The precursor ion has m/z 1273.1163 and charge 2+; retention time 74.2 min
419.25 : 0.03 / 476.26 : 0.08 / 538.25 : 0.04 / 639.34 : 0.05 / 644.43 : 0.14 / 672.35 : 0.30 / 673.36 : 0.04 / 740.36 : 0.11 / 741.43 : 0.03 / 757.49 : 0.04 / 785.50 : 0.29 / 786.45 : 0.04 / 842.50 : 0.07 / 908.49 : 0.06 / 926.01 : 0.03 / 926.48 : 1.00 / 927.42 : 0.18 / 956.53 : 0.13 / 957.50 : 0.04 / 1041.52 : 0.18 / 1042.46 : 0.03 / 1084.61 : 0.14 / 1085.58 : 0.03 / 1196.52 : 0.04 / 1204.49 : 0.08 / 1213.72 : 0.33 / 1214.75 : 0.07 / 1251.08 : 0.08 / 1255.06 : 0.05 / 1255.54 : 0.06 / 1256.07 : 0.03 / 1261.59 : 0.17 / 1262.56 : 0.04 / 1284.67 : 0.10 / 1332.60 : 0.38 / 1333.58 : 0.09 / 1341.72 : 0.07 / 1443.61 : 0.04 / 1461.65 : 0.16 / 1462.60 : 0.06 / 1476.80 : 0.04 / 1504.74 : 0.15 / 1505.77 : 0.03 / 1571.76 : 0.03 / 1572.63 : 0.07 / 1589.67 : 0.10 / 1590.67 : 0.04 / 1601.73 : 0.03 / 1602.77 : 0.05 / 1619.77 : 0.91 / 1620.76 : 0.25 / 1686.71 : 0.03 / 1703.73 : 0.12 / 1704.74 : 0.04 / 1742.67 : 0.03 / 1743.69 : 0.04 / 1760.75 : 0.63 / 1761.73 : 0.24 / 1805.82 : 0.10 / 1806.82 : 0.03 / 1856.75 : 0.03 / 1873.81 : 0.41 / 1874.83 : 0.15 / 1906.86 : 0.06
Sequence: [TMTpro]-GGGPVLGNQEAGYDWTTYAER, probability 99%
Mods: a TMTpro tag on the N-terminus; Chemical formula: C106[13C]7H166N28[15N]2O37; Calculated mass: 2544.2206 Da; Explained intensity: 97%; Bond coverage: 15 of 20; Source protein: phospholipase C (KY5_7016, A0A291QKM9); Residues: 190-210; Measured neutral mass: 2544.218 Da; Order not shown by the fragments: G1-G2, P4-V5, Y18-R21
Fragment annotation:
926.48  y7
1619.77  b14
1760.75  y15
1873.81  y16
1332.60  y11
1213.72  b10
672.35  b5
785.50  b6
1620.76  b14 isotope
1761.73  y15 isotope
1041.52  y8
927.42  y7 isotope
1261.59  y10
1461.65  y12
1504.74  b13
1874.83  y16 isotope
644.43  a5
1084.61  b9
956.53  b8
1703.73  y14
740.36  y6
1589.67  y13
1805.82  b15
1284.67  b11
1333.58  y11 isotope
476.26  b3
1204.49  y9
1214.75  b10 isotope
1341.72  b12
842.50  b7
1572.63  y13-NH3
1906.86  b16
908.49  y7-H2O
1462.60  y12 isotope
639.34  y5
1602.77  b14-NH3
1704.74  y14 isotope
673.36  b5 isotope
1590.67  y13 isotope
538.25  y4
1743.69  y15-NH3
1476.80  a13
957.50  b8 isotope
757.49  a6
1262.56  y10 isotope
1443.61  y12-H2O
786.45  b6 isotope
1042.46  y8 isotope
1742.67  y15-H2O
1856.75  y16-NH3
1601.73  b14-H2O
419.25  b2
1085.58  b9 isotope
741.43  y6 isotope
1806.82  b15 isotope
1686.71  y14-NH3
1571.76  y13-H2O
1505.77  b13 isotope

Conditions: Origin (species): Streptomyces formicae. Experimental condition: material: whole-cell biomass; medium: SFM agar; time: 5 days growth. The proteins had been digested by trypsin. The mass spectrometer used was Orbitrap Eclipse, with CID as the fragmentation method. MS2 resolution: low (0.5 m/z tolerance).